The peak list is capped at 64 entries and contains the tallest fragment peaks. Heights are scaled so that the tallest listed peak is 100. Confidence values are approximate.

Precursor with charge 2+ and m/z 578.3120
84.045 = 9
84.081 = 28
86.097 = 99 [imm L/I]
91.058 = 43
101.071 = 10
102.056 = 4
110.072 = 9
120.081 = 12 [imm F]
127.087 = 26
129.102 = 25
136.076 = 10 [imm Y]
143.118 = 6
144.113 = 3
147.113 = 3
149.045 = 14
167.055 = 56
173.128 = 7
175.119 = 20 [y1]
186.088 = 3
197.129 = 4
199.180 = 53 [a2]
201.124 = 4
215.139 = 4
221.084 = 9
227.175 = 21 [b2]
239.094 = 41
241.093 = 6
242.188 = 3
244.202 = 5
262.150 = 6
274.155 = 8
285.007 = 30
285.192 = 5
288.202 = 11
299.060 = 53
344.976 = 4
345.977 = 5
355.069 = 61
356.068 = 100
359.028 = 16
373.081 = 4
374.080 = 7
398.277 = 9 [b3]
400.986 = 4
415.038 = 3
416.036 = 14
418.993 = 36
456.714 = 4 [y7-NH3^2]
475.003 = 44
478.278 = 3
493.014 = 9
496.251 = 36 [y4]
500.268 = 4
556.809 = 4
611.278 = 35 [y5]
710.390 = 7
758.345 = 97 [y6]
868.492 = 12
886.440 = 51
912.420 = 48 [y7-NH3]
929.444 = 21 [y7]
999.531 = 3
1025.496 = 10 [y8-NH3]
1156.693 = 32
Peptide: ILK(+43.01)FDGYTR
Assignment confidence: 90%
Theoretical neutral mass: 1154.6084 Da
Backbone bonds with an ion: 5 of 8
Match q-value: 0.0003
Precursor neutral mass: 1154.609 Da
Order not shown by the fragments: G6-T8

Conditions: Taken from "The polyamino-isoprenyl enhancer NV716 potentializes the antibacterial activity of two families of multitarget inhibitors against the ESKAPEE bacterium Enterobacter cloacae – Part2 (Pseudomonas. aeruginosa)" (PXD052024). Taxon: Pseudomonas aeruginosa BWHPSA046. The digestion used trypsin. Instrument for these spectra: Q Exactive Plus. Where isotope peaks gave a fragment's charge, it was converted to its singly charged m/z.